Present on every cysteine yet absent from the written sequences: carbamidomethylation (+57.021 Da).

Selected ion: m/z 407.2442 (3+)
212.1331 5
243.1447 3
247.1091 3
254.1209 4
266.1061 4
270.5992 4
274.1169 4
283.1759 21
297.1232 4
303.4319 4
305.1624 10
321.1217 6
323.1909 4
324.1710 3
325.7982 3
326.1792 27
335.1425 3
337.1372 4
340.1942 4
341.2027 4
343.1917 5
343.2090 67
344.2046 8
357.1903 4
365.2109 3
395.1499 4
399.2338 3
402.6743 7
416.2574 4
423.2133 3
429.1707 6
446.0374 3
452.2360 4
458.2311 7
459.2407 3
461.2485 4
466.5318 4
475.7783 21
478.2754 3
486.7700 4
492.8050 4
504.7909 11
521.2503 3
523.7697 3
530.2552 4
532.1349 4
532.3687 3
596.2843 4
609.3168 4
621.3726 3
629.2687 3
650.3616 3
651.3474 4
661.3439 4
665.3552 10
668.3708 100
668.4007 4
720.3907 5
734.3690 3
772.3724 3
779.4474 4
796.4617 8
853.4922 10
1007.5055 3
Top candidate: LVGPGKPLDPAR
Reliability: very strong
Next best: none close
Modifications: none; Molecular formula: C55H94N16O15; Theoretical neutral mass: 1218.7085 Da; Mass error: +1.9 ppm; Bonds covered: 6 of 11; Protein: Homoserine O-acetyltransferase (metXA, B8GZZ0); Measured neutral mass: 1218.711 Da
Fragment matches: int. PGK = 283.1759 | y3-NH3 = 326.1792 | y3 = 343.2090 | y4 = 458.2311 | y9++ = 475.7783 | y6-H2O = 650.3616 | y6-NH3 = 651.3474 | y6 = 668.3708 | y7-NH3 = 779.4474 | y7 = 796.4617 | y8 = 853.4922

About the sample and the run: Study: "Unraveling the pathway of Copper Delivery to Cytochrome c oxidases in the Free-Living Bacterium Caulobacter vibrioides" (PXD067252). organism=Caulobacter vibrioides NA1000. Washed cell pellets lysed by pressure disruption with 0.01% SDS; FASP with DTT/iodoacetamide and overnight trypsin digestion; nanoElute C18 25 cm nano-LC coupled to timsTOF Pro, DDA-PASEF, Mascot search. Experimental condition: strain: NA1000; material: whole cells. Digestion protease: trypsin. The mass spectrometer was timsTOF Pro.